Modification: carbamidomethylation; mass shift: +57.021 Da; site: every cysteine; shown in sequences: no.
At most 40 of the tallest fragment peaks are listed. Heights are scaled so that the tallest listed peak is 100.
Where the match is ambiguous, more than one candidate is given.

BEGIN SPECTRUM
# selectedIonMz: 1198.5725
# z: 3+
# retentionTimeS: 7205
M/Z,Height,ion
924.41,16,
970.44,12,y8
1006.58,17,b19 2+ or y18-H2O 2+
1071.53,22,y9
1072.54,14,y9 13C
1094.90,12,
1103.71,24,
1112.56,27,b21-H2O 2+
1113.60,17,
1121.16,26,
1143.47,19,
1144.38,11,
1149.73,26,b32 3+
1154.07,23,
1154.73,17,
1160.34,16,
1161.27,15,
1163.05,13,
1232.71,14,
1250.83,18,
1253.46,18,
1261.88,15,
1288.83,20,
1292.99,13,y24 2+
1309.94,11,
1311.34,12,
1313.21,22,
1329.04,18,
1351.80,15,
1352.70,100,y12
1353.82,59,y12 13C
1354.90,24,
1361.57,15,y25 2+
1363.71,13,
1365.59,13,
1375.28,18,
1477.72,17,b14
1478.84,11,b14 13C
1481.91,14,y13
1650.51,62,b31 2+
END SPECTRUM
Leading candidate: DSTSFSFTHPSGLLSATQFTQ(+0.98)PALTLM(+15.99)EKSAFE
Estimated probability: 45%
Alternatives: DSTSFSFTHPSGLLSATQ(+0.98)FTQPALTLM(+15.99)EKSAFE (20%)
Precursor neutral mass: 3592.696 Da

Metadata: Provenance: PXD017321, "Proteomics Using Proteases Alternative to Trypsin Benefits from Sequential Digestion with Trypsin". Origin (species): Schizosaccharomyces pombe OY26. Experimental condition: strain: oy26; material: whole cell lysate; extract: in-gel digest with AspN. Protease: Asp-N. Acquired on LTQ Orbitrap Elite with CID. Low-resolution MS/MS; allow 0.5 m/z on fragment masses.